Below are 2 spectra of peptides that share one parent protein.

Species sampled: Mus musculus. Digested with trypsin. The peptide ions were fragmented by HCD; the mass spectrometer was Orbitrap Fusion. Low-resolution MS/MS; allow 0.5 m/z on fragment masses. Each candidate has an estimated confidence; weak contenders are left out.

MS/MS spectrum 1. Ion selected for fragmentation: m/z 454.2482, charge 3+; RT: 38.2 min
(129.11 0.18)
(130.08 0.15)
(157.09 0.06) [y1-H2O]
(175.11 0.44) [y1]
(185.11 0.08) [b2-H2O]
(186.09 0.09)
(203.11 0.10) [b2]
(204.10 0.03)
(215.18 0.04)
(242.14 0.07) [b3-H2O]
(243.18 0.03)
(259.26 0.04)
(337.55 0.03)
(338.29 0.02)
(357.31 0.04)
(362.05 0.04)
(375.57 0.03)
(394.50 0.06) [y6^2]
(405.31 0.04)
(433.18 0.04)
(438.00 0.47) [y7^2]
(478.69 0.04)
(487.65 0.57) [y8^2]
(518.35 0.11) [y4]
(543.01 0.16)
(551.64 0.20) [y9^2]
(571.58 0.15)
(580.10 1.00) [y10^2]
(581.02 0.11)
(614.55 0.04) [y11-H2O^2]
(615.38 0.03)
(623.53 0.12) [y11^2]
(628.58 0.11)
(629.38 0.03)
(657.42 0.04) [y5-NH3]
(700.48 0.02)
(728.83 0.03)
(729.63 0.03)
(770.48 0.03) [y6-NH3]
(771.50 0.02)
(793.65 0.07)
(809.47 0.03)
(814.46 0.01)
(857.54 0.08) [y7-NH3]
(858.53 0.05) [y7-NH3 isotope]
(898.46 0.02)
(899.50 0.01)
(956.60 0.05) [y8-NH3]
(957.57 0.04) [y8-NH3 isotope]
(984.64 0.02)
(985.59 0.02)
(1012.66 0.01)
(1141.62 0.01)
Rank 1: DSGQVSLRPFVR, 99%

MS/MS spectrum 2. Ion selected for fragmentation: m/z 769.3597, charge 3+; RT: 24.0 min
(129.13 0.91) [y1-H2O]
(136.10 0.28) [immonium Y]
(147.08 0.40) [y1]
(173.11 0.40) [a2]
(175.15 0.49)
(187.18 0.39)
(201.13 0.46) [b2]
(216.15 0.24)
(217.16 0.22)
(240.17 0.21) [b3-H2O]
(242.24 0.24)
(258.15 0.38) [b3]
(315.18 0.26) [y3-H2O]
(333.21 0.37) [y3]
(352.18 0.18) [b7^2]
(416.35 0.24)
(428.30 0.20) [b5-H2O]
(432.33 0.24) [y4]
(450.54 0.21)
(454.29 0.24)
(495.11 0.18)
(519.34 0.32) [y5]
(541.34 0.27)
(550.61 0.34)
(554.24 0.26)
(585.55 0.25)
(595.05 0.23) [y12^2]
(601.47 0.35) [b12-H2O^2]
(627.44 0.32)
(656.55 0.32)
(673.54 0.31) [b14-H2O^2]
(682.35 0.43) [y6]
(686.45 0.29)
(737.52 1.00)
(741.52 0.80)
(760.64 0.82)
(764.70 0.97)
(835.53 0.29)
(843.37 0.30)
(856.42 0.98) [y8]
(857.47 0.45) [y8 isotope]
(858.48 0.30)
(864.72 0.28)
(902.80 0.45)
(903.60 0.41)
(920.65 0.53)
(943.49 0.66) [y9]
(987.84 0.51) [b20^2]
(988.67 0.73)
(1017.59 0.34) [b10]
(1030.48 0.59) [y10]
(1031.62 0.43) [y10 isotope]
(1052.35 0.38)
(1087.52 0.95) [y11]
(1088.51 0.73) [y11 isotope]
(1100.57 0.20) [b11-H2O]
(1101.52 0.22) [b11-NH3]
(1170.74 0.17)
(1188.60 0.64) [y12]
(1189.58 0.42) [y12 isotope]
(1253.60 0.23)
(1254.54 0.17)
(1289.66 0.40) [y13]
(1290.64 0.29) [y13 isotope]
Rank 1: ISGSTEQTNVTTGSSSSYSVGEK, 99%

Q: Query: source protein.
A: Centrosome-associated protein ALMS1 (Alms1, Q8K4E0).